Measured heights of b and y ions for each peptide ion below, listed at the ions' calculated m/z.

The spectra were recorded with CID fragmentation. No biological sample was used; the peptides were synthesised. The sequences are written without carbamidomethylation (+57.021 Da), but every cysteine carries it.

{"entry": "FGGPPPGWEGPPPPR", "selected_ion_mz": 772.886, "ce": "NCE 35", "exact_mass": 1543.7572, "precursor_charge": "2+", "productMz": [262.1186,272.1717,359.1714,369.2245,456.2242,466.2773,468.2403,545.2775,553.2769,563.3300,593.8038,610.2984,620.3515,642.3302,670.8409,699.3517,749.3940,796.3777,925.4203,935.4734,982.4418,992.4948,1079.4945,1089.5476,1176.5472,1186.6003,1273.6000,1283.6531,1340.6746,1370.6528,1397.6960], "rel_int": [1,1,2,6,5,8,1,4,2,17,23,3,32,100,44,7,20,10,16,8,7,6,5,28,6,27,2,1,1,1,1], "ann": ["b3+","y2+","b4+","y3+","b5+","y4+","y8++","y10++","b6+","y5+","y11++","b7+","y6+","y12++","y13++","y14++","y7+","b8+","b9+","y8+","b10+","y9+","b11+","y10+","b12+","y11+","b13+","y12+","y13+","b14+","y14+"]}

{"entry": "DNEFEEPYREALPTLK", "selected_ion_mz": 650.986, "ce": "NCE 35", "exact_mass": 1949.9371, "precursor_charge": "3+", "productMz": [230.0771,260.1969,286.1943,359.1198,361.2445,386.2342,458.2973,464.2847,506.1881,545.8164,571.3813,590.7489,594.3428,635.2308,642.4185,655.2702,658.8641,690.7888,723.3854,747.3308,764.2733,771.4611,795.8572,796.9196,846.3810,861.4409,902.9230,918.4623,927.5622,1024.3894,1090.6255,1180.4906,1187.6783,1493.6543], "rel_int": [8,1,1,10,1,1,4,4,5,3,4,2,23,5,31,1,29,2,76,6,4,3,1,100,4,53,1,1,2,1,1,1,1,1], "ann": ["b2+","y2+","y5++","b3+","y3+","y7++","y4+","y8++","b4+","y9++","y5+","b9++","y10++","b5+","y6+","b10++","y11++","b11++","y12++","b12++","b6+","y7+","b13++","y13++","b14++","y14++","b15++","y15++","y8+","b8+","y9+","b9+","y10+","b12+"]}

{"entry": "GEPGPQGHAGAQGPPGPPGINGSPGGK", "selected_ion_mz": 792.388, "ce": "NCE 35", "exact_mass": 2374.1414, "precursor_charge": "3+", "productMz": [261.1557,284.1241,341.1456,358.2085,393.7089,416.1908,438.1983,442.2352,445.2405,480.2201,490.7616,502.2620,544.2494,566.2569,567.7988,572.7601,616.3049,616.3251,621.2865,623.2784,669.8129,708.8651,729.3890,744.3837,746.8500,760.3373,772.8944,786.4105,823.8871,831.3744,876.9424,883.4632,888.3959,937.4506,959.4330,969.4825,980.5160,1009.4774,1037.5375,1046.5195,1058.0038,1086.5145,1087.4916,1134.5902,1144.5131,1159.5673,1231.6429,1241.5658,1288.6644,1395.6400,1492.6927], "rel_int": [3,1,2,16,1,1,1,3,3,5,33,6,32,6,8,9,100,100,19,4,9,7,5,8,19,7,7,1,1,6,6,13,4,8,15,2,41,25,10,14,1,3,21,29,23,1,5,1,4,7,1], "ann": ["y3+","b3+","b4+","y4+","y9++","b9++","b5+","y10++","y5+","b11++","y11++","y6+","b12++","b6+","y13++","b13++","y7+","y14++","b14++","b7+","b15++","y16++","y8+","y17++","b17++","b8+","y18++","y9+","b19++","b9+","y20++","y10+","b10+","b21++","b11+","y22++","y11+","b23++","y12+","y24++","b24++","b25++","b12+","y13+","b13+","y26++","y14+","b14+","y15+","b16+","b17+"]}

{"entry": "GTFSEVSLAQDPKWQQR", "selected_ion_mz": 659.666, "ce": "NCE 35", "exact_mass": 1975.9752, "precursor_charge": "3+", "productMz": [216.1217,303.1775,306.1448,309.1613,373.2088,393.1768,431.2361,479.2487,522.2195,543.2780,578.7965,617.3154,621.2878,635.3386,678.8546,680.8408,708.3199,728.3888,745.4104,773.8804,792.9101,821.4039,836.4261,837.9097,842.4631,892.4411,901.9390,909.9603,957.4901,960.4841,1020.4996,1085.5487,1135.5266,1232.5793,1360.6743], "rel_int": [1,1,1,1,1,4,2,14,9,17,31,8,16,32,87,6,4,100,5,4,17,11,59,15,5,4,6,37,1,1,3,1,2,1,1], "ann": ["y3++","y2+","b3+","y4++","y5++","b4+","y3+","y7++","b5+","y8++","y9++","y4+","b6+","y10++","y11++","b13++","b7+","y12++","y5+","b14++","y13++","b8+","y14++","b15++","y6+","b9+","b16++","y15++","y7+","y16++","b10+","y8+","b11+","b12+","b13+"]}

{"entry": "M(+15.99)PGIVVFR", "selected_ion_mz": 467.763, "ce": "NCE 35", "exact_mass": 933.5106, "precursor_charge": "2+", "productMz": [175.1190,245.0954,302.1169,317.2078,322.1874,345.7185,394.2449,415.2010,421.2558,514.2694,520.3242,613.3378,633.4083,690.4297,760.4062,787.4825], "rel_int": [5,38,10,2,13,1,14,38,59,13,94,6,26,100,4,18], "ann": ["y1+","b2+","b3+","y5++","y2+","y6++","y7++","b4+","y3+","b5+","y4+","b6+","y5+","y6+","b7+","y7+"]}

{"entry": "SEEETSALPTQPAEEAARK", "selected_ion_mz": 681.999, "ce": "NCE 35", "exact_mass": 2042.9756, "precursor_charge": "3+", "productMz": [217.0819,223.1477,303.2139,346.1245,352.1903,374.2510,436.2352,445.2881,475.1671,500.2645,550.7884,574.3307,576.2148,599.3148,655.8568,663.2468,691.3754,703.3734,734.2839,734.8914,774.4105,785.4152,847.3680,871.4632,914.4578,944.4207,949.4423,978.9791,999.5218,1045.4684,1100.5695,1173.5270,1197.6222,1270.5797,1310.7063,1341.6168], "rel_int": [11,1,1,8,1,1,4,1,11,4,3,1,12,98,50,10,23,1,10,100,1,88,17,7,97,1,1,1,1,1,1,1,1,1,1,1], "ann": ["b2+","y4++","y2+","b3+","y6++","y3+","y8++","y4+","b4+","y9++","y10++","y5+","b5+","y11++","y12++","b6+","y13++","y6+","b7+","y14++","y7+","y15++","b8+","y8+","y17++","b9+","b18++","y18++","y9+","b10+","y10+","b11+","y11+","b12+","y12+","b13+"]}

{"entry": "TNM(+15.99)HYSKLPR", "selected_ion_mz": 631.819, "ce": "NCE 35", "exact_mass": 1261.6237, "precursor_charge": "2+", "productMz": [216.0979,272.1717,363.1333,382.2267,385.2558,439.6949,450.7561,496.2369,500.1922,513.3508,524.2739,544.7633,581.2953,600.3828,663.2555,750.2875,763.4461,878.3825,900.5050,991.4666,1047.5404,1088.5193], "rel_int": [1,4,1,1,3,1,2,1,2,1,6,1,1,100,3,1,6,2,4,2,1,1], "ann": ["b2+","y2+","b3+","y6++","y3+","b7++","y7++","b8++","b4+","y4+","y8++","b9++","y9++","y5+","b5+","b6+","y6+","b7+","y7+","b8+","y8+","b9+"]}

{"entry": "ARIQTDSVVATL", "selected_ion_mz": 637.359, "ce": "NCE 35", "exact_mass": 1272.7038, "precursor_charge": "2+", "productMz": [228.1455,233.1496,304.1867,341.2296,343.1850,386.7010,403.2551,436.2352,469.2881,485.7694,502.3235,570.3358,571.8118,589.3555,601.8406,685.3628,704.3825,772.3948,805.4302,871.4632,933.4888,970.5316,1041.5687,1046.5729,1142.6165], "rel_int": [1,15,10,1,1,1,6,3,5,15,2,3,100,2,1,7,1,3,2,42,1,66,39,1,1], "ann": ["b2+","y2+","y3+","b3+","b6++","b7++","y4+","b8++","b4+","b9++","y5+","b5+","b11++","y6+","y11++","b6+","y7+","b7+","y8+","b8+","y9+","b9+","b10+","y10+","b11+"]}

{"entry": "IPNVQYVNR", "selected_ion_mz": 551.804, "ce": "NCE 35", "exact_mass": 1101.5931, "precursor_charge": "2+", "productMz": [175.1190,211.1441,276.1505,289.1619,325.1870,340.1797,388.2303,389.7140,424.2554,446.7354,495.2618,552.3140,679.3522,715.3774,778.4206,814.4457,892.4636,928.4887,989.5163], "rel_int": [1,2,1,3,2,1,4,1,5,2,100,1,23,1,9,1,14,1,5], "ann": ["y1+","b2+","y4++","y2+","b3+","y5++","y3+","y6++","b4+","y7++","y8++","b5+","y5+","b6+","y6+","b7+","y7+","b8+","y8+"]}

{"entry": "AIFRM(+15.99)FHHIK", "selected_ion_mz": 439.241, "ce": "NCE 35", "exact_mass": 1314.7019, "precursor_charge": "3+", "productMz": [147.1128,185.1284,199.1315,244.6526,260.1969,267.6610,318.1703,332.1969,341.1952,397.2558,414.7129,460.2340,488.2980,528.7634,534.3147,566.2977,585.3055,622.8397,635.3334,681.3831,782.4018,828.4185,919.4607,1056.5197], "rel_int": [2,7,1,1,4,1,1,1,1,5,1,4,1,14,30,100,20,7,1,1,1,1,2,1], "ann": ["y1+","b2+","y3++","b4++","y2+","y4++","b5++","b3+","y5++","y3+","y6++","b7++","b4+","b8++","y4+","y8++","b9++","y9++","b5+","y5+","b6+","y6+","b7+","b8+"]}

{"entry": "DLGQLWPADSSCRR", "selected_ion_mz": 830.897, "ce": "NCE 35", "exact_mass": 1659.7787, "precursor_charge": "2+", "productMz": [286.1397,331.2201,414.1983,426.1931,474.7194,491.2507,527.2824,567.7591,578.2827,624.3011,665.3148,688.3304,713.3617,716.8411,743.8408,773.3832,780.3417,810.4145,851.3788,881.4516,948.4316,996.4785,1083.5105,1134.5109,1170.5426,1247.5950,1375.6536,1432.6750,1486.6743,1545.7590], "rel_int": [1,1,3,1,3,4,5,4,1,3,28,2,13,7,1,100,2,3,1,2,4,4,1,1,1,1,1,1,2,1], "ann": ["b3+","y2+","b4+","y7++","y8++","y3+","b5+","y9++","y4+","y10++","y5+","y11++","b6+","y12++","b13++","y13++","y6+","b7+","y7+","b8+","y8+","b9+","b10+","y9+","b11+","y10+","y11+","y12+","b13+","y13+"]}

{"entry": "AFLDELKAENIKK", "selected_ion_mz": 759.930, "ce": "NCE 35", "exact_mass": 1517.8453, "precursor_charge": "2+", "productMz": [219.1128,275.2078,332.1969,388.2918,409.2263,447.2238,472.3004,502.3347,509.2662,536.8217,566.2877,576.2664,594.3351,622.8297,631.3774,650.8772,686.8772,689.3505,702.4145,724.4114,817.4454,830.5094,888.4825,943.5935,1017.5251,1072.6361,1131.5681,1187.6631,1244.6521,1300.7471,1372.7471], "rel_int": [4,8,6,9,3,13,12,18,3,14,4,27,22,6,31,49,10,46,100,49,9,51,12,28,31,18,17,22,51,9,23], "ann": ["b2+","y2+","b3+","y3+","b7++","b4+","y8++","y4+","b9++","y9++","b10++","b5+","y10++","b11++","y5+","y11++","b12++","b6+","y6+","y12++","b7+","y7+","b8+","y8+","b9+","y9+","b10+","y10+","b11+","y11+","b12+"]}

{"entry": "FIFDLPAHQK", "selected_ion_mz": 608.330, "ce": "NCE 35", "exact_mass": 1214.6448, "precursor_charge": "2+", "productMz": [261.1598,275.1714,290.6637,347.2057,408.2282,412.2303,471.2476,478.2534,483.2674,523.2551,534.7955,535.2769,580.3202,636.3392,693.4042,804.4291,808.4312,941.4880,955.4996,1068.5836,1069.5465], "rel_int": [12,3,1,4,3,2,3,42,4,26,10,10,100,11,13,1,16,6,42,3,6], "ann": ["b2+","y2+","y5++","y6++","b3+","y3+","b8++","y8++","y4+","b4+","y9++","b9++","y5+","b5+","y6+","b7+","y7+","b8+","y8+","y9+","b9+"]}

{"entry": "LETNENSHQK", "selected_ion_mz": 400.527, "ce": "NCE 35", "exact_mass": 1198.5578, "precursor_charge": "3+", "productMz": [138.0893,147.1128,206.6188,243.1339,250.1348,275.1714,307.1562,344.1816,371.6776,412.2303,428.6990,458.2245,463.2041,479.2229,499.2623,527.2334,543.7441,587.2672,613.3052,701.3101,742.3478,856.3907,925.4010], "rel_int": [1,3,1,19,3,2,3,3,5,2,5,4,3,100,7,33,43,2,2,1,2,1,1], "ann": ["y2++","y1+","y3++","b2+","y4++","y2+","y5++","b3+","y6++","y3+","y7++","b4+","b8++","y8++","y4+","b9++","y9++","b5+","y5+","b6+","y6+","y7+","b8+"]}